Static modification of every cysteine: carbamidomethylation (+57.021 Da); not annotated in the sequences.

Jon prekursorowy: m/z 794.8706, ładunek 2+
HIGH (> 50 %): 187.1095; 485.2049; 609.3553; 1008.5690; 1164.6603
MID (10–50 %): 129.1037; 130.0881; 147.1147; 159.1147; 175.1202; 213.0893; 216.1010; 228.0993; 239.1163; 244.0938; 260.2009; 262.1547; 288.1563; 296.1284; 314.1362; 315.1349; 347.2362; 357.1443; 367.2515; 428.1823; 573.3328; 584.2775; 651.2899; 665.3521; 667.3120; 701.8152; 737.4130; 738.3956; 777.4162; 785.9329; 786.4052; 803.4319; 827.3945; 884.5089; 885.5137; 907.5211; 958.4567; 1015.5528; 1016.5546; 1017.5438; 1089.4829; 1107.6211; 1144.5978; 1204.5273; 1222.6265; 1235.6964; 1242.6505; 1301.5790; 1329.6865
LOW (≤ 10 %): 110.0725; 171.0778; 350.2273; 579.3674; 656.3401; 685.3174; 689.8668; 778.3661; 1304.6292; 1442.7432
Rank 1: SVTPDMMEEMYKK
Confidence in the match: high
Monoisotopic mass: 1587.6983 Da; Share of listed intensity explained: 27%; Bonds covered: 7 of 12; Precursor neutral mass: 1587.727 Da; Specificity: one end was not made by the enzyme
Identified fragments: 129.1037 [y1-18] | 130.0881 [y1-17] | 147.1147 [y1] | 159.1147 [a2] | 187.1095 [b2] | 288.1563 [b3] | 296.1284 [int. TPD-18] | 314.1362 [int. TPD] | 651.2899 [y10(2+)] | 701.8152 [y11(2+)] | 827.3945 [y6] | 958.4567 [y7] | 1089.4829 [y8] | 1204.5273 [y9] | 1301.5790 [y10]

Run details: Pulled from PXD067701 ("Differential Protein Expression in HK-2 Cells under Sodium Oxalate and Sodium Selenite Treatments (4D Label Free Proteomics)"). The origin of the sample is Homo sapiens. Digestion protease: trypsin. Instrument: Q Exactive (fragmentation by HCD).